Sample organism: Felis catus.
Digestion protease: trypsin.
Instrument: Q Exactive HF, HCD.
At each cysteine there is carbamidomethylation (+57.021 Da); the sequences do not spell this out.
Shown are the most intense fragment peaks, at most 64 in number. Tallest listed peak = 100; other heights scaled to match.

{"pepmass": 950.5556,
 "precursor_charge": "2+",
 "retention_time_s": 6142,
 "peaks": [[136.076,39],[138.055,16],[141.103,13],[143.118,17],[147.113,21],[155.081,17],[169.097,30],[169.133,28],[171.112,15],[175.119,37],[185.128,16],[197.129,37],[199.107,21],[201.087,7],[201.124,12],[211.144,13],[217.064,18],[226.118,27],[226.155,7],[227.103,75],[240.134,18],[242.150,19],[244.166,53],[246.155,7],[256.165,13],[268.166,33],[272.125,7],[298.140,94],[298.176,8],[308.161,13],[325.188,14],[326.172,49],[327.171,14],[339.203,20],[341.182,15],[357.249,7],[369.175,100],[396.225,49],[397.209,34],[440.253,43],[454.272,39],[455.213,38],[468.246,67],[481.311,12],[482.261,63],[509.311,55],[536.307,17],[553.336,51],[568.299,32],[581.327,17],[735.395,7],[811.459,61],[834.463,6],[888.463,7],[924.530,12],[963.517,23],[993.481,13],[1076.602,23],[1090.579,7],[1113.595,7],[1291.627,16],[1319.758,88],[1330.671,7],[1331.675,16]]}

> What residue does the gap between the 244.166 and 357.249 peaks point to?
The step is 113.083; leucine or isoleucine (L/I) has residue mass 113.084 and matches it.

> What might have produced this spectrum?
VPEAALPAVQLPEVELPK, probability 99%

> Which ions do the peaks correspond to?
147.113,y1
169.133,a2
197.129,b2
226.155,y2-H2O
244.166,y2
256.165,int AAL
268.166,int PAV
272.125,int EAA
298.140,int PEA
298.176,a3
308.161,b3-H2O
326.172,b3
339.203,int QLP
357.249,y3
369.175,int PEAA
396.225,int PAVQ
397.209,b4
440.253,a5
455.213,int PEVE
468.246,b5
482.261,int PEAAL
509.311,int PAVQL
553.336,a6
568.299,int PEVEL
581.327,b6
811.459,y7
1319.758,y12

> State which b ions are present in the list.
b2, b3, b4, b5 and b6.

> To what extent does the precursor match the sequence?
Calculated m/z 950.5431 implies an error of +13.1 ppm.